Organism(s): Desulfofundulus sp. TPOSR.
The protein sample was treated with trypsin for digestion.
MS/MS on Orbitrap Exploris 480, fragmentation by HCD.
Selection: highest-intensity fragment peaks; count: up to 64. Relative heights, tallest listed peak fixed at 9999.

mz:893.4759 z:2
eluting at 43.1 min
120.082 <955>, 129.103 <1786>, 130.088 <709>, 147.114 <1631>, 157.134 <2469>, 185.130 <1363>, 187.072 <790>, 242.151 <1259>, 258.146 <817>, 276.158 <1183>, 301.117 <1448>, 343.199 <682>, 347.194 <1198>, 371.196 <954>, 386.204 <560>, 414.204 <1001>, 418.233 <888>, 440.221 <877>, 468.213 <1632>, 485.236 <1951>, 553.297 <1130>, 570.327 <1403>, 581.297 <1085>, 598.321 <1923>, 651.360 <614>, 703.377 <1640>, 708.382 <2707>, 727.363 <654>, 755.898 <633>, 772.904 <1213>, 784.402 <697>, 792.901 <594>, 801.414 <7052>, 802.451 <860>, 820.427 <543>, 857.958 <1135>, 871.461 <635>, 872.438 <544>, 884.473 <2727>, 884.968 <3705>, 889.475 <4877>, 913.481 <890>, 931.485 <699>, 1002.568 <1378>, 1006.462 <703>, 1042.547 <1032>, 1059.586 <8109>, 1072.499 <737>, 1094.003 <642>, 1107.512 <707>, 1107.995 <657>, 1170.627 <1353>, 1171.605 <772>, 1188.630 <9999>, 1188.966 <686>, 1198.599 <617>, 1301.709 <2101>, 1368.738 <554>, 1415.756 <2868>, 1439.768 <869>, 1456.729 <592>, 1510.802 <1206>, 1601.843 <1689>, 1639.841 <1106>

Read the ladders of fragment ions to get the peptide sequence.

Precursor at m/z 893.4759 and 2+, hence neutral mass 1784.937 Da.

y series, C-terminal end first, starting from the mass of water plus a proton (19.018):
y1 147.114: +128.096 = K
y2 276.158: +129.044 = E
y3 347.194: +71.036 = A
y4 418.233: +71.039 = A
y6 703.377: +285.144 = possibly E + R, or V + W
y7 802.451: +99.074 = V
y8 889.475: +87.024 = S
y9 1002.568: +113.093 = L/I
y10 1059.586: +57.018 = G
y11 1188.630: +129.044 = E
y12 1301.709: +113.079 = L/I
y13 1415.756: +114.047 = N
Interval from the last y ion to the full peptide (MH+): 370.19 = an unread stretch

b ladder, starting at 1.007 for a proton, read from the N-terminus:
b2 185.130: +184.123 = possibly A + L/I
b3 242.151: +57.021 = G
b4 371.196: +129.045 = E
b5 485.236: +114.040 = N
b6 598.321: +113.085 = L/I
b7 727.363: +129.042 = E
b8 784.402: +57.039 = G
b? 1368.738: +584.336 = an unread stretch
b? 1439.768: +71.030 = A
b? 1510.802: +71.034 = A
b? 1639.841: +129.039 = E
Remainder from the last b ion to MH+ minus water: 128.09 = K

Putting the steps together: [184.123 Da]GENLEGLSV[285.144 Da]AAEK. This is not a full sequence. Mass does not tell L from I, so L stands for either.

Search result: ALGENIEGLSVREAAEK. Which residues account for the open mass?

184.123 = AL (calculated 184.121)
285.144 = RE (calculated 285.144)
Whole peptide: calculated 1784.927 Da, measured 1784.937.

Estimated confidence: secure
Fragment ions:
- y1-18, 129.103
- y1-17, 130.088
- y1, 147.114
- a2, 157.134
- b2, 185.130
- internal-GE, 187.072
- b3, 242.151
- y2-18, 258.146
- y2, 276.158
- internal-GEN, 301.117
- a4, 343.199
- y3, 347.194
- b4, 371.196
- internal-LGEN, 414.204
- y4, 418.233
- b5-17, 468.213
- b5, 485.236
- a6, 570.327
- b6-17, 581.297
- b6, 598.321
- y12^2, 651.360
- y6, 703.377
- y13^2, 708.382
- b7, 727.363
- b15^2, 755.898
- y14^2, 772.904
- b8, 784.402
- y15-17^2, 792.901
- y15^2, 801.414
- y7, 802.451
- b16^2, 820.427
- y16^2, 857.958
- y8-18, 871.461
- y8-17, 872.438
- precursor-18^2, 884.473
- precursor-17^2, 884.968
- y8, 889.475
- y9, 1002.568
- y10-17, 1042.547
- y10, 1059.586
- y11-18, 1170.627
- y11-17, 1171.605
- y11, 1188.630
- y12, 1301.709
- b13, 1368.738
- y13, 1415.756
- b14, 1439.768
- b15, 1510.802
- y15, 1601.843
- b16, 1639.841